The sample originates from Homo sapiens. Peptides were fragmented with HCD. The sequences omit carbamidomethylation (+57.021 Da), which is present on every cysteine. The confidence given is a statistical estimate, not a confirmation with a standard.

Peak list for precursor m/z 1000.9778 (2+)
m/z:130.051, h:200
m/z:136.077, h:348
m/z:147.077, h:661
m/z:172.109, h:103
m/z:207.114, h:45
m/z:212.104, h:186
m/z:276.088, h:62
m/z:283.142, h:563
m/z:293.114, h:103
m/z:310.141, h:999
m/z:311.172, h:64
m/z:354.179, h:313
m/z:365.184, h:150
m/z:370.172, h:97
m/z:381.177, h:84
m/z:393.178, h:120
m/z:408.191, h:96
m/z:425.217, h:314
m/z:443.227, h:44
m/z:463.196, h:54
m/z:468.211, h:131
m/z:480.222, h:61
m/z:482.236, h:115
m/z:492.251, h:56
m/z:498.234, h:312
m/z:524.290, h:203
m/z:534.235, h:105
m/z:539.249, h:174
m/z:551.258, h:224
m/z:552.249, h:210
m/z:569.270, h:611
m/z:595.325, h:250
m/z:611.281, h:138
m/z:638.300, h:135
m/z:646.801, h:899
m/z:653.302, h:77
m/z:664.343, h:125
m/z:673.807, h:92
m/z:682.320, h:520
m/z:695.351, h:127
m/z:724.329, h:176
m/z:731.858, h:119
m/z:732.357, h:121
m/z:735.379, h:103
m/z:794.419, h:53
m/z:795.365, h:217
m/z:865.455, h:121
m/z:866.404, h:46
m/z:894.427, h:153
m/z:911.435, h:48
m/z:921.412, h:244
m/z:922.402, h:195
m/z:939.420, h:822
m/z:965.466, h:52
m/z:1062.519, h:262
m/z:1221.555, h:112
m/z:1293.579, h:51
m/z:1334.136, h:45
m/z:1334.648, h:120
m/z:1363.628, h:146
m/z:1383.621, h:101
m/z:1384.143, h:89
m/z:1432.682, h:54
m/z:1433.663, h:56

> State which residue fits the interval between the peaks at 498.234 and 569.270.
Gap 71.036: alanine (A), residue mass 71.037.

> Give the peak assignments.
mz,ion
147.077,y1
310.141,y2
381.177,y3
468.211,y4
539.249,y5
965.466,y10
1062.519,y11
1432.682,y15
370.172,b4
498.234,b6
569.270,b7
939.420,b11
1221.555,b14
1363.628,b16
130.051,y1-NH3
293.114,y2-NH3
480.222,b6-H2O
551.258,b7-H2O
552.249,b7-NH3
921.412,b11-H2O
922.402,b11-NH3
212.104,internal PN
283.142,internal PNA
354.179,internal APGQ
393.178,internal ASAY
425.217,internal PGQAA
482.236,internal PNAGAA
136.077,Y immonium

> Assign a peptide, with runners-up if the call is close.
* SPNAGAAPDSAPGQAAVASAYQ: almost certain

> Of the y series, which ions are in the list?
y1, y2, y3, y4, y5, y10, y11 and y15.